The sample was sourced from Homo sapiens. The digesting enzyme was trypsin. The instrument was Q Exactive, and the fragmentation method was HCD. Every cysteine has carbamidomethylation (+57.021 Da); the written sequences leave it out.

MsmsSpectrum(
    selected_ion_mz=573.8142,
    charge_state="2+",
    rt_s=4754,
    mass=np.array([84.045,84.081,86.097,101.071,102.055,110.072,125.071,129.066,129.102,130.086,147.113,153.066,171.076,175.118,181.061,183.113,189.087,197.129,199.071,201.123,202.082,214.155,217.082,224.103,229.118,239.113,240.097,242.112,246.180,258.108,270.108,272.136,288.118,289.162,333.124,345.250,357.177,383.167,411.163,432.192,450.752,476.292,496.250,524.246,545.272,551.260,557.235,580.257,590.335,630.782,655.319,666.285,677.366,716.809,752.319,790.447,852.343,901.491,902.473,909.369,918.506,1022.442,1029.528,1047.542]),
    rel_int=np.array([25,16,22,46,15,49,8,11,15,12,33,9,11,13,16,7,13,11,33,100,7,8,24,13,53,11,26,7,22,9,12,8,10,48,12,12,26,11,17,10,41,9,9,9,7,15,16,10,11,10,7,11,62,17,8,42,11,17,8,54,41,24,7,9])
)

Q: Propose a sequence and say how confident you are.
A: VEQLSNMVVK
Estimated confidence: 99%

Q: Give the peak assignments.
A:
84.045 Imm-E-H2O
84.081 Imm-K-NH3
86.097 Imm-L/I
101.071 Imm-Q
102.055 Imm-E
129.102 y1-H2O+
130.086 y1-NH3+
147.113 y1+
201.123 a2+
202.082 SN internal
229.118 b2+
240.097 EQ-H2O internal
246.180 y2+
258.108 EQ internal
333.124 SNM internal
345.250 y3+
357.177 b3+
432.192 SNMV internal
450.752 y8-H2O++
476.292 y4+
590.335 y5+
677.366 y6+
790.447 y7+
901.491 y8-NH3+
918.506 y8+
1029.528 y9-H2O+
1047.542 y9+

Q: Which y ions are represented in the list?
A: y1, y2, y3, y4, y5, y6, y7, y8 and y9.

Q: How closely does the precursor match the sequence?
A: Referenced to the computed m/z of 573.8130, the error is +2.1 ppm.

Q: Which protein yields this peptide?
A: Transforming growth factor beta-3 proprotein (TGFB3, P10600), residues 398 to 407.